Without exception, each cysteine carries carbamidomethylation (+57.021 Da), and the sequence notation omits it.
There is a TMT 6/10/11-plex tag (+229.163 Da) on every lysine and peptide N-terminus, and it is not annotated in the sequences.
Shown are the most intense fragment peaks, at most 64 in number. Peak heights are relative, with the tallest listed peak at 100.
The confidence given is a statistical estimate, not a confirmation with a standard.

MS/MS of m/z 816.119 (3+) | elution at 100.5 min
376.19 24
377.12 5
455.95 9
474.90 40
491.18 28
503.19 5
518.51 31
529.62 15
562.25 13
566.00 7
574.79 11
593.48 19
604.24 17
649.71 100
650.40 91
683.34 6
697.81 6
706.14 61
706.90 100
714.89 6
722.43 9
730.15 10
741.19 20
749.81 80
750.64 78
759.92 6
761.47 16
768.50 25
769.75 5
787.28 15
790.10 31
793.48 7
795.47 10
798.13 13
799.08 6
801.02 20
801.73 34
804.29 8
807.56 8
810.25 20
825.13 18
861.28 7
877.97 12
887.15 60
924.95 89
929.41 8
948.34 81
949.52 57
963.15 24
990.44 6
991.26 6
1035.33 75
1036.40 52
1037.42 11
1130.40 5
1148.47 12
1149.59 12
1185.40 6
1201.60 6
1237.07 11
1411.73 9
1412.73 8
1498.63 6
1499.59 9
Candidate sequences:
1. LLVQSSAEQLLSPECWK 0.99
Molecular formula: C104[13C]8H182N24[15N]2O32S | Monoisotopic mass: 2445.3343 Da | Protein match: Ectopic P granules protein 5 homolog (Epg5, Q80TA9) | Taxon: Mus musculus | Measured neutral mass: 2445.335 Da | Residues whose order the peaks leave open: L1-Q4, P13-E14
Labelled peaks:
- 376.19: y1
- 377.12: y1 isotope
- 474.90: y5++
- 518.51: y6++
- 529.62: b8++
- 562.25: y2
- 574.79: y7++
- 593.48: b9++
- 649.71: b10++
- 683.34: b4
- 706.90: b11++
- 722.43: y3
- 749.81: b12++
- 759.92: y10++
- 795.47: y11++
- 810.25: p-H2O+++
- 948.34: y5
- 949.52: y5 isotope
- 1035.33: y6
- 1036.40: y6 isotope
- 1130.40: y7-H2O
- 1148.47: y7
- 1185.40: b9
- 1411.73: b11
- 1412.73: b11 isotope
- 1498.63: b12

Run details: The biological material was derived from Mus musculus. Enzyme used for proteolysis: trypsin. Fragmentation technique: CID. MS2 resolution: low (0.5 m/z tolerance).